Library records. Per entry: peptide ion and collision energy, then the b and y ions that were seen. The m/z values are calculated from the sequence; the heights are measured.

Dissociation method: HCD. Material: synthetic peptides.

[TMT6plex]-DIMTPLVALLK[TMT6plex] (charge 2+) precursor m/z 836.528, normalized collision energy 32
345.197 390 b1
376.276 480 y1
458.281 390 b2
489.360 290 y2
589.322 529 b3
602.444 240 y3
673.481 390 y4
690.369 879 b4
772.549 150 y5
787.422 20 b5
885.633 40 y6
900.506 200 b6
982.686 999 y7
999.575 250 b7
1070.612 230 b8
1083.734 280 y8
1183.696 200 b9
1214.774 300 y9
1296.780 140 b10
1327.858 150 y10

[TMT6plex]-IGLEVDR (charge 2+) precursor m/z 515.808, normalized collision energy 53
175.119 999 y1
290.146 70 y2
343.254 180 b1
389.214 110 y3
400.276 519 b2
513.360 270 b3
518.257 20 y4
642.402 120 b4
688.362 40 y6

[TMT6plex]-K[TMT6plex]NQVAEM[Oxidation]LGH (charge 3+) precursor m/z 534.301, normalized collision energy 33
156.077 999 y1
213.098 350 y2
294.218 30 b1²⁺
326.182 50 y3
337.152 20 y6²⁺
351.239 30 b2²⁺
415.268 100 b3²⁺
464.803 170 b4²⁺
473.218 20 y4
500.321 180 b5²⁺
564.843 549 b6²⁺
587.428 10 b1
638.360 440 b7²⁺
673.297 20 y6
694.902 140 b8²⁺
723.413 360 b9²⁺

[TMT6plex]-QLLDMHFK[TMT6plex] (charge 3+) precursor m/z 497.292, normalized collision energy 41
120.081 20 immonium F
330.705 190 y3²⁺
358.229 370 b1
376.276 420 y1
471.313 330 b2
523.344 849 y2
584.397 130 b3
660.403 100 y3
699.424 999 b4
791.444 20 y4
830.464 130 b5
906.471 20 y5

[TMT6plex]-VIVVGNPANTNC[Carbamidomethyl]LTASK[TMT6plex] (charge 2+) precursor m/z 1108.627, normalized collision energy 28
329.239 470 b1
376.276 180 y1
442.323 609 b2
463.308 280 y2
534.345 210 y3
541.391 839 b3
635.393 190 y4
640.460 959 b4
697.481 360 b5
703.369 100 y11²⁺
748.477 70 y5
760.390 20 y12²⁺
811.524 999 b6
838.435 30 y14²⁺
887.970 30 y15²⁺
908.507 110 y6
944.512 50 y16²⁺
979.614 140 b8
1022.550 120 y7
1093.657 110 b9
1123.598 160 y8
1194.704 70 b10
1237.641 150 y9
1308.678 80 y10
1405.731 729 y11
1519.774 100 y12
1576.795 390 y13
1581.862 40 b13
1675.864 140 y14
1682.910 50 b14
1774.932 70 y15
1888.016 30 y16

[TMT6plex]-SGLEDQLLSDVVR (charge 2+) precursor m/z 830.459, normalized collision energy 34
175.119 639 y1
274.187 80 y2
317.202 250 b1
373.256 999 y3
374.224 110 b2
488.283 60 y4
575.315 100 y5
616.350 200 b4
688.399 80 y6
731.377 609 b5
801.483 60 y7
859.436 200 b6
929.541 350 y8
972.520 160 b7
1044.568 80 y9
1085.604 70 b8
1172.636 20 b9
1173.611 70 y10
1287.663 160 b10
1343.717 50 y12
1386.731 30 b11
1485.800 20 b12